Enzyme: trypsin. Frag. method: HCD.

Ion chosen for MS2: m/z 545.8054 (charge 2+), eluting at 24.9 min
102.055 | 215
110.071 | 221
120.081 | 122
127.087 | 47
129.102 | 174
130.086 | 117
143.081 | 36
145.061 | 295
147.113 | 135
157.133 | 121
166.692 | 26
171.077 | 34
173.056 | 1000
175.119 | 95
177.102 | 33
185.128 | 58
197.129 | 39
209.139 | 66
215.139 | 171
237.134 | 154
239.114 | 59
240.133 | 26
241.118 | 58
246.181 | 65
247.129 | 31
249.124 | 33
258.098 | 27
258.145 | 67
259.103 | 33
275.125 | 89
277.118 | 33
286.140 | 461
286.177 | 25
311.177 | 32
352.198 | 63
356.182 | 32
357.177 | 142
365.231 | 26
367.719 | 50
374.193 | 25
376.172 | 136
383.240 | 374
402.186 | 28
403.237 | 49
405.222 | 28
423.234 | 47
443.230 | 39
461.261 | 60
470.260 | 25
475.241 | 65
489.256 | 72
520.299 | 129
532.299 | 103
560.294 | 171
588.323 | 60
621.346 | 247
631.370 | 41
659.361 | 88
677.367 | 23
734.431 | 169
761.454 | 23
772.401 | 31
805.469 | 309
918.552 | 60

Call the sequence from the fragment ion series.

Precursor m/z 545.8054, charge 2+, neutral mass 1089.596 Da.

Start at 19.018 (water plus a proton) and follow the y series from the C-terminus:
y1 147.113: +128.095 = K
y2 246.181: +99.068 = V
y3 383.240: +137.059 = H
y4 520.299: +137.059 = H
y5 621.346: +101.047 = T
y6 734.431: +113.085 = L/I
y7 805.469: +71.038 = A
y8 918.552: +113.083 = L/I
Last y -> MH+ (whole peptide): 172.05 = a gap consistent with D + G

b fragments, read from the N-terminus, starting with one proton (1.007):
b(n) 173.056: +172.049 = a gap consistent with D + G
b(n) 286.140: +113.084 = L/I
b(n) 357.177: +71.037 = A
b(n) 470.260: +113.083 = L/I

So far the sequence reads [172.049]LALTHHVK, with masses in place of the unread parts. L stands for leucine or isoleucine, which have the same mass.

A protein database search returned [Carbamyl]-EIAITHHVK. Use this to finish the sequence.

[Carbamyl]-E weighs 172.048, for the gap of 172.049.
Calculated mass 1089.593 Da; observed 1089.596 Da.

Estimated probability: 99%
Ions assigned:
147.113 y1
246.181 y2
383.240 y3
520.299 y4
621.346 y5
311.177 y5++
734.431 y6
367.719 y6++
805.469 y7
403.237 y7++
918.552 y8
173.056 b1
286.140 b2
357.177 b3
470.260 b4
129.102 y1-H2O
130.086 y1-NH3
365.231 y3-H2O
145.061 a1
258.145 a2
157.133 int. IA-CO
185.128 int. IA
197.129 int. IT-H2O
209.139 int. HV-CO
215.139 int. IT
237.134 int. HV
239.114 int. TH
247.129 int. HH-CO
275.125 int. HH
286.177 int. AIT
352.198 int. ITH
374.193 int. HHV
376.172 int. THH
423.234 int. AITH
475.241 int. THHV
489.256 int. ITHH
102.055 E immonium
110.071 H immonium